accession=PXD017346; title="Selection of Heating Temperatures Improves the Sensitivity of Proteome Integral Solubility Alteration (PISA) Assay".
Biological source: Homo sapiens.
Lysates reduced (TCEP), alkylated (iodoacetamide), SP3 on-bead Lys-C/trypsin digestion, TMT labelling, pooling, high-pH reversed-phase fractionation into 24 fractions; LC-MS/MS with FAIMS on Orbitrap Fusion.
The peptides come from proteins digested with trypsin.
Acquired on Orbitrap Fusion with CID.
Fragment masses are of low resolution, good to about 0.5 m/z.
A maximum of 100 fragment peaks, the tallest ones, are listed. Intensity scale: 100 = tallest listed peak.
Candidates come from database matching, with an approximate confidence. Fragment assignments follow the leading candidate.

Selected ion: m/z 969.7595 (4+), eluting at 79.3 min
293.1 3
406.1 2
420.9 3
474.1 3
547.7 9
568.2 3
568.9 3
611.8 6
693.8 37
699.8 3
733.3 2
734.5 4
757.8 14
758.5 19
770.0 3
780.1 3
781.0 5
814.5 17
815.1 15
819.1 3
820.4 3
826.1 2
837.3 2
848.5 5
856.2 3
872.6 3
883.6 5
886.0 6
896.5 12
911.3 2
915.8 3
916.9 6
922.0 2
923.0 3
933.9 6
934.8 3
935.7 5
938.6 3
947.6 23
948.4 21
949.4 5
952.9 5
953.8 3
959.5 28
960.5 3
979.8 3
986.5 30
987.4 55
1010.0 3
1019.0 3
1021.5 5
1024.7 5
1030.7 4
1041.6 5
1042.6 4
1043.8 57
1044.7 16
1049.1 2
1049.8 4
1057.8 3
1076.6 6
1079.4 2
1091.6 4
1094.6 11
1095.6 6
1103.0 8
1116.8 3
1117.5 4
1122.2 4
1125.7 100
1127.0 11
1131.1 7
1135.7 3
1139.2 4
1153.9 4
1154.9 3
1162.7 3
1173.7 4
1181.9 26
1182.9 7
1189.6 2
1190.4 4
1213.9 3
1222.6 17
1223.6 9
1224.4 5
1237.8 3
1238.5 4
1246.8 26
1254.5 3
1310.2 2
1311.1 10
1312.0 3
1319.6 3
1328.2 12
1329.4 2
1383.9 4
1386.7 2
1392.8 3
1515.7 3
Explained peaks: 547.7: b7(2+) | 693.8: b9(2+) | 733.3: b4 | 814.5: b11(2+) | 848.5: b5 | 872.6: y16(2+) | 947.6: b6 | 986.5: y18(2+) | 1043.8: y19(2+) | 1076.6: b7-H2O | 1094.6: b7 | 1095.6: b7+i | 1181.9: y21(2+) | 1222.6: b8 | 1223.6: b8+i
Assignment: (+229.16)-LYNLDVFQYELYNPMALYGSVPVLLAHNPHR [0.90]
Chemical formula: C179[13C]4H272N43[15N]O47S; Theoretical neutral mass: 3875.0072 Da; Explained intensity: 30%; Bonds covered: 11 of 30; Order taken from the database: L1-L4, P14-M15, A16-R31